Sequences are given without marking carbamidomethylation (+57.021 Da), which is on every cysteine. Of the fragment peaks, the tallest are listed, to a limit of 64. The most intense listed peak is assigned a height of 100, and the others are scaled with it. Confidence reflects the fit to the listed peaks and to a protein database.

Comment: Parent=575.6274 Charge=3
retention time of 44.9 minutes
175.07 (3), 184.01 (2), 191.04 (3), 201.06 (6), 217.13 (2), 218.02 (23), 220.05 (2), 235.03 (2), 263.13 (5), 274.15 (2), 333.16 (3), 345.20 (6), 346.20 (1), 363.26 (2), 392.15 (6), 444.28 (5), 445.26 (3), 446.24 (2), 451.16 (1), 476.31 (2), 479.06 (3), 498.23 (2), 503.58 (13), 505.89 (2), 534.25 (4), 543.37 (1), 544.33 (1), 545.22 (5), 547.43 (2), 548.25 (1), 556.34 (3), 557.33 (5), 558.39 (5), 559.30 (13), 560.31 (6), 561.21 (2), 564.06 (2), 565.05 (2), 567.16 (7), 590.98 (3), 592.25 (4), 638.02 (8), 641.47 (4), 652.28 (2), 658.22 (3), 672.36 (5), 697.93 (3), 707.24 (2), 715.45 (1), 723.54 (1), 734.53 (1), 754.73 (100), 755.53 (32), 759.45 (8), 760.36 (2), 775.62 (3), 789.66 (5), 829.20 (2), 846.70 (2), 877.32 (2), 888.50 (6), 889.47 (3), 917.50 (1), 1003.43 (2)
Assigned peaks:
y11++: 534.25
y12++ +L: 590.98
y15+++ +PMV: 503.58
b5: 545.22
b6 +L: 658.22
b2 or y2: 218.02
y15++ or b15++: 754.73
Top hit: GCPMVLGGPLGHIM(ox)AAK 0.90
PTMs: oxidation on M14
Calculated monoisotopic mass: 1723.8572 Da
Explained intensity: 41%
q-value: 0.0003
Species: Cutibacterium granulosum
Neutral mass: 1723.860 Da
Order not shown by the fragments: G1-C2, P3-V5, G7-K17

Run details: Sample species: Cutibacterium granulosum DSM 20700. Protease for the digest: trypsin. The peptide ions were fragmented by CID; the mass spectrometer was Orbitrap Fusion Lumos. Fragment tolerance: 0.5 m/z.